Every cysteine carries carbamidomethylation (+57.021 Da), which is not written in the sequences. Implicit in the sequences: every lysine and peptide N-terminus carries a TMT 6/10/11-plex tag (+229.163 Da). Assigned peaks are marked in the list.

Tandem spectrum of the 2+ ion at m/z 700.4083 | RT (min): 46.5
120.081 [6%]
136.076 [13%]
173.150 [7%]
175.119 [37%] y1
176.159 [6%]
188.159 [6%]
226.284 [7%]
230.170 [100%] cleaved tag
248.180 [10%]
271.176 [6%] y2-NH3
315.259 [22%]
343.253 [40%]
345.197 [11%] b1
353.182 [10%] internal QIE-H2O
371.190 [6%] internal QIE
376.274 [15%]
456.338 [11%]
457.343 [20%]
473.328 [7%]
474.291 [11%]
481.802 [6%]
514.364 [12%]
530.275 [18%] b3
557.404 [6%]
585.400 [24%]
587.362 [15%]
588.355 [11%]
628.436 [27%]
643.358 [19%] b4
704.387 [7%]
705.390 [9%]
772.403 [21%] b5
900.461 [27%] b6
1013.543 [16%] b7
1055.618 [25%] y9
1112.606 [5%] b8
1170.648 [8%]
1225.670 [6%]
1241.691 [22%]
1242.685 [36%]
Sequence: DGQIEQLVLR
Match confidence: confident, 99%
Mods: only the fixed ones
Error: -0.9 ppm
Share of listed intensity explained: 45%
Backbone bonds with an ion: 8 of 9
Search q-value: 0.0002
Organism: Homo sapiens
Precursor neutral mass: 1398.802 Da
Residues the ladder does not order: G2-Q3

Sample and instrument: Origin (species): Homo sapiens. Recorded for this sample: strain: SaOS-2; material: osteosarcoma cells; tmt mix: MST4 overexpression and empty vector control, three replicates each. Enzyme used for proteolysis: trypsin. Instrument = Orbitrap Fusion; fragmentation = HCD.